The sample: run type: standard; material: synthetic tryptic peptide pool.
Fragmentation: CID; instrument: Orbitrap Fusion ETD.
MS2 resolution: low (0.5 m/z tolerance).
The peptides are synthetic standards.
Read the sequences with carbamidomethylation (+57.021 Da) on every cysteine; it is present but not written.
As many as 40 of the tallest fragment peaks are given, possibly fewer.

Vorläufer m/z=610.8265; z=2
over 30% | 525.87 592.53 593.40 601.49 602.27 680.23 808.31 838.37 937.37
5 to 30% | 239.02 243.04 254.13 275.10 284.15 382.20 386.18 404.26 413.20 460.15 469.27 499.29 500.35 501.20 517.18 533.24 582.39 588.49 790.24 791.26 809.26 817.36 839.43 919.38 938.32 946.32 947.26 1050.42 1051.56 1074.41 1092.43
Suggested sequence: GLLEQFEEKK
Match confidence: secure, 99%
Mods: none | Elemental formula: C55H89N13O18 | Error: -5.2 ppm | Bonds covered: 9 of 9 | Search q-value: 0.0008 | Residues whose order the peaks leave open: none
Matched peaks:
* 275.10 = y2
* 284.15 = b3
* 386.18 = y3-18
* 404.26 = y3
* 413.20 = b4
* 460.15 = y7-18^2
* 469.27 = y7^2
* 525.87 = y8^2
* 533.24 = y4
* 582.39 = y9^2
* 601.49 = parent-18^2
* 680.23 = y5
* 791.26 = y6-17
* 808.31 = y6
* 809.26 = y6 13C
* 817.36 = b7
* 919.38 = y7-18
* 937.37 = y7
* 938.32 = y7 13C
* 946.32 = b8
* 947.26 = b8 13C
* 1050.42 = y8
* 1051.56 = y8 13C
* 1074.41 = b9